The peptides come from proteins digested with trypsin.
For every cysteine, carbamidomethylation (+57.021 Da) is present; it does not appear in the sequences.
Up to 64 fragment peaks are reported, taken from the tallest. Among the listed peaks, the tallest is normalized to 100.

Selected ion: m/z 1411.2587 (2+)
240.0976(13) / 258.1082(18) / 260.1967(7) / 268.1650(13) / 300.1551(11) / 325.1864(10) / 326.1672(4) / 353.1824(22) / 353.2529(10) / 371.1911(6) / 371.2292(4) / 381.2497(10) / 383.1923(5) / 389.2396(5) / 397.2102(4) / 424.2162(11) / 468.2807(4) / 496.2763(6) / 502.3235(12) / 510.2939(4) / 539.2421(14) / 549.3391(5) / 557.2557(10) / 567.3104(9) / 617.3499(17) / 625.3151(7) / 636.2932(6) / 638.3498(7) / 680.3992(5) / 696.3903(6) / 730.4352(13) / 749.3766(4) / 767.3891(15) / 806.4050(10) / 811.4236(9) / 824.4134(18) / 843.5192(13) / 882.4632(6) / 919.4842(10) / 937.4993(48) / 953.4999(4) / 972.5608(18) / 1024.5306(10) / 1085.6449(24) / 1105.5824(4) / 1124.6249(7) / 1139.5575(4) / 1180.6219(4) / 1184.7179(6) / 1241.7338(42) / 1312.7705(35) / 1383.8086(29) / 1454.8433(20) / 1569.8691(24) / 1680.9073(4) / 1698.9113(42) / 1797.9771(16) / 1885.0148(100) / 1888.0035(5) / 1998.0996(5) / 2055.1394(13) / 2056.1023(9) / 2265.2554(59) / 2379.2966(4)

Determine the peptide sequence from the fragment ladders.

In neutral form, the 2+ precursor at m/z 1411.2587 has a mass of 2820.503 Da.

y fragments, read from the C-terminus, starting with one water and one proton (19.018):
y2 260.1967: +241.1789 = a gap, perhaps K + L/I
y3 389.2396: +129.0429 = E
y4 502.3235: +113.0839 = L/I
y5 617.3499: +115.0264 = D
y6 730.4352: +113.0853 = L/I
y7 843.5192: +113.0840 = L/I
y8 972.5608: +129.0416 = E
y9 1085.6449: +113.0841 = L/I
y10 1184.7179: +99.0730 = V
y11 1241.7338: +57.0159 = G
y12 1312.7705: +71.0367 = A
y13 1383.8086: +71.0381 = A
y14 1454.8433: +71.0347 = A
y15 1569.8691: +115.0258 = D
y16 1698.9113: +129.0422 = E
y17 1797.9771: +99.0658 = V
y18 1885.0148: +87.0377 = S
y19 1998.0996: +113.0848 = L/I
y 2265.2554: +267.1558 = a stretch that the mass alone does not identify
From the last y ion up to MH+: 556.25 = a stretch that the mass alone does not identify

b fragments, read from the N-terminus, starting with one proton (1.007):
b2 258.1082: +257.1009 = a gap, perhaps A + W, or C(+57.02) + P, or E + Q
b3 371.1911: +113.0829 = L/I
b 557.2557: +186.0646 = a gap, perhaps W, or A + D, or E + G
b 767.3891: +210.1334 = a gap, perhaps L/I + P
b 824.4134: +57.0243 = G
b 937.4993: +113.0859 = L/I
b 1024.5306: +87.0313 = S

Combined: <gap 257.1009>L<gap 186.0646><gap 210.1334>GLSVEDAAAGVLELLDLE<gap 241.1789>. These steps give only the mass of each gap. Each L may be isoleucine.

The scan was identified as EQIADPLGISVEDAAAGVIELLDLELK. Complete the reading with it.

257.1009 Da is EQ, whose residues add up to 257.101.
186.0646 Da is AD, whose residues add up to 186.064.
210.1334 Da is PL, whose residues add up to 210.137.
241.1789 Da is LK, whose residues add up to 241.179.
Whole peptide: calculated 2820.501 Da, measured 2820.503.

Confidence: 0.99
Fragment ions: 260.1967 y2 +LK | 389.2396 y3 +E | 502.3235 y4 +L | 617.3499 y5 +D | 730.4352 y6 +L | 843.5192 y7 +L | 972.5608 y8 +E | 1085.6449 y9 +I | 1184.7179 y10 +V | 1241.7338 y11 +G | 1312.7705 y12 +A | 1383.8086 y13 +A | 1454.8433 y14 +A | 1569.8691 y15 +D | 1698.9113 y16 +E | 1797.9771 y17 +V | 1885.0148 y18 +S | 1998.0996 y19 +I | 2265.2554 y22 +PLG | 258.1082 b2 +EQ | 371.1911 b3 +I | 557.2557 b5 +AD | 767.3891 b7 +PL | 824.4134 b8 +G | 937.4993 b9 +I | 1024.5306 b10 +S | 371.2292 y3-H2O | 1680.9073 y16-H2O | 1124.6249 y22-NH3++ | 240.0976 b2-H2O | 353.1824 b3-H2O | 424.2162 b4-H2O | 539.2421 b5-H2O | 636.2932 b6-H2O | 749.3766 b7-H2O | 806.4050 b8-H2O | 919.4842 b9-H2O | 1105.5824 b11-H2O | 268.1650 int PLG | 300.1551 int IAD | 381.2497 int PLGI | 383.1923 int DPLG | 397.2102 int IADP | 468.2807 int PLGIS